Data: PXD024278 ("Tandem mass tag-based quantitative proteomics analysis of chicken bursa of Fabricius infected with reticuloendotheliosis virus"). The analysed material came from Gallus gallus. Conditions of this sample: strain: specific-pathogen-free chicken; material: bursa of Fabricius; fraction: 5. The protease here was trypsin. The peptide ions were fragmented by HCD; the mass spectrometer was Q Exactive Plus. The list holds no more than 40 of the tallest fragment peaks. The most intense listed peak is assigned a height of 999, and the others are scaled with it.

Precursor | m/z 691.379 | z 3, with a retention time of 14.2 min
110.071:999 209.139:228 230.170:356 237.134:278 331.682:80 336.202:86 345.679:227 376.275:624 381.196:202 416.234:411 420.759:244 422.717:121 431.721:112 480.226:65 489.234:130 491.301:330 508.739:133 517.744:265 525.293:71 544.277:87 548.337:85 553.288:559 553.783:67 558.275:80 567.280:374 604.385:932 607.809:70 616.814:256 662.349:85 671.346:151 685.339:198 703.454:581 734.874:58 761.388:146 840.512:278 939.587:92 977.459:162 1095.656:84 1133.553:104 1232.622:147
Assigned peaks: 376.275 y1 +K(+229.16) | 491.301 y2 +D | 604.385 y3 +I | 703.454 y4 +V | 840.512 y5 +H | 420.759 y5²⁺ | 939.587 y6 +V | 548.337 y8²⁺ +GV | 416.234 b2 +(+229.16)-AD | 553.288 b3 +H | 345.679 b4²⁺ +H | 761.388 b5 +A | 381.196 b5²⁺ | 431.721 b6²⁺ +T | 977.459 b7 +N(+0.98) | 489.234 b7²⁺ | 517.744 b8²⁺ +G | 1133.553 b9 +V | 567.280 b9²⁺ | 1232.622 b10 +V | 616.814 b10²⁺ | 685.339 b11²⁺ +H | 734.874 b12²⁺ +V | 422.717 b6-H2O²⁺ | 480.226 b7-H2O²⁺ | 508.739 b8-H2O²⁺ | 558.275 b9-H2O²⁺ | 607.809 b10-H2O²⁺ | 525.293 a3 | 209.139 internal VH-CO | 237.134 internal VH | 336.202 internal VVH | 110.071 immonium H | 230.170 intact tag
Best candidate: (+229.16)-ADHHATN(+0.98)GVVHVIDK(+229.16) (confidence 99%)
Modified residues: a TMT 6/10/11-plex tag on the N-terminus, deamidation on N7 and a TMT 6/10/11-plex tag on K15; Calculated mass: 2071.1216 Da; Residues the ladder does not order: A1-D2